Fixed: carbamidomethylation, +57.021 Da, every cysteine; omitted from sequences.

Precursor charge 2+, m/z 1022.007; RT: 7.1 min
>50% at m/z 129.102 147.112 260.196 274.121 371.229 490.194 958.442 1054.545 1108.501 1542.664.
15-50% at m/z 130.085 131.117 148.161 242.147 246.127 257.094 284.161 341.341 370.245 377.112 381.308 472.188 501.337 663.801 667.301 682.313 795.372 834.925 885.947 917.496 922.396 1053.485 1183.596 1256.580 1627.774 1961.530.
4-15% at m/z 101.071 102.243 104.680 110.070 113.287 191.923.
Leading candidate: LCTDLEEKHEASEIQIK
How sure: very high
Chemical formula: C86H143N23O32S
Explained intensity: 60%
Observed mass: 2041.999 Da
Peak identities: {"101.07": "immonium Q", "110.07": "immonium H", "129.10": "y1-H2O", "130.09": "y1-NH3", "147.11": "y1", "242.15": "internal-IQ", "246.13": "a2", "260.20": "y2", "274.12": "b2", "370.25": "y3-H2O", "371.23": "y3-NH3", "377.11": "internal-CTD", "472.19": "b4-H2O", "490.19": "b4", "501.34": "y4", "663.80": "b11^2+", "834.93": "y14^2+", "917.50": "y8", "1054.55": "y9", "1108.50": "b9-H2O", "1542.66": "b13"}

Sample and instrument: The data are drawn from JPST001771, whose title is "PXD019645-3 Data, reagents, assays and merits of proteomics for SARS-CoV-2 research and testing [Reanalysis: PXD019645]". The sample: material: cells. The peptides come from proteins digested with trypsin. The instrument in this experiment was Orbitrap Fusion Lumos.